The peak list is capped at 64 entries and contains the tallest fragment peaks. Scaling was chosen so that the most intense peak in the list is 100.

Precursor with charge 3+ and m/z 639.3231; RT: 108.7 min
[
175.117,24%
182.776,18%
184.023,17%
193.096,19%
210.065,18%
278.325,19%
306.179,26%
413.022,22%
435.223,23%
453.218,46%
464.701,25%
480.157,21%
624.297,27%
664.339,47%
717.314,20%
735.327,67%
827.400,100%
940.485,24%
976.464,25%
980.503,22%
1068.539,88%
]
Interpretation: (cam)-YITGDQLGALYQDFVR - 35%
Measured neutral mass: 1914.947 Da
Fragment assignments:
175.12	y1
193.10	a1
306.18	a2
435.22	b3
664.34	y5
717.31	b6-H2O
735.33	b6
827.40	y6
940.49	y7
976.46	b9
1068.54	y9

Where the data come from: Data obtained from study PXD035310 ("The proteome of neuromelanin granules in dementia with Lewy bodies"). Taxonomy: Homo sapiens. Exploratory study of the proteome of neuromelanin granules and the surrounding substantia nigra tissue, isolated by laser microdissection from post-mortem brains of dementia with Lewy bodies cases and healthy controls. Global label-free data-dependent proteomics was validated by targeted parallel reaction monitoring. The enzyme used for digestion was trypsin. How were the spectra acquired? On Orbitrap Fusion Lumos, using HCD.